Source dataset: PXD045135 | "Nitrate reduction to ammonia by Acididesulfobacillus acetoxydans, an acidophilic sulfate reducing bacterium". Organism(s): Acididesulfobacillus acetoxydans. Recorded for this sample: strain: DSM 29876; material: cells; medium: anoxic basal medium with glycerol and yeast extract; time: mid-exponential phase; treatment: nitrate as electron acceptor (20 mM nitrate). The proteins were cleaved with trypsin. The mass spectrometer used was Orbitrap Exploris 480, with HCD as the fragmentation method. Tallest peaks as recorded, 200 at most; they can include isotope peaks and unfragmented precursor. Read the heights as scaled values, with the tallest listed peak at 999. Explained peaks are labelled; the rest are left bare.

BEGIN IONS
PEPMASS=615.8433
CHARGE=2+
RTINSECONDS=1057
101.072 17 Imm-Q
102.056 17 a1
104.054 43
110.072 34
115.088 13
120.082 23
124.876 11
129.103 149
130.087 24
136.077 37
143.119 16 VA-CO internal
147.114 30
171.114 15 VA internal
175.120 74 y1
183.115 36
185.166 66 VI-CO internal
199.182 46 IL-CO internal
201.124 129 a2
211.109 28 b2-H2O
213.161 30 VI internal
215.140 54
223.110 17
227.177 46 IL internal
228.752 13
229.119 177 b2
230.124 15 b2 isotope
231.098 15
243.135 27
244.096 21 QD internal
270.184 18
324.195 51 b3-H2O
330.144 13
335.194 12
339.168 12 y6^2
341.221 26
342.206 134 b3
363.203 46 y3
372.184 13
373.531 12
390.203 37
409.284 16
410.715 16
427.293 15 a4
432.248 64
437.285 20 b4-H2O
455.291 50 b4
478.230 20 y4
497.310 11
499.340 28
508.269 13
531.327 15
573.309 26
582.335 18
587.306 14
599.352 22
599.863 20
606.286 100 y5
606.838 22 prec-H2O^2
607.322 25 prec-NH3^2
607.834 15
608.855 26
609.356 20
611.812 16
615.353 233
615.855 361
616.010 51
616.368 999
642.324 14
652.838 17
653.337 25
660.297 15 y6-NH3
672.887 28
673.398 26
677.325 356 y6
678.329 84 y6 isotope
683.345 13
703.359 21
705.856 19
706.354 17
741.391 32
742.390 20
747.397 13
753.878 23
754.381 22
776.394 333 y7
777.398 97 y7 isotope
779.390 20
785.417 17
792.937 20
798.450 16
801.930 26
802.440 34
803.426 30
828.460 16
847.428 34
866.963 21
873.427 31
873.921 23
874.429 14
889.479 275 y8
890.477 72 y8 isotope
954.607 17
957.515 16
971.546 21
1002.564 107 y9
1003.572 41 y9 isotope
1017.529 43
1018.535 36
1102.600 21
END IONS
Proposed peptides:
1) EVILVAQDTSR (0.99)
Modifications: none; Chemical formula: C52H91N15O19; Share of listed intensity explained: 43%; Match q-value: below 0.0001; Taxon: Acididesulfobacillus acetoxydans; Neutral mass: 1229.672 Da; Order taken from the database: E1-V2, T9-S10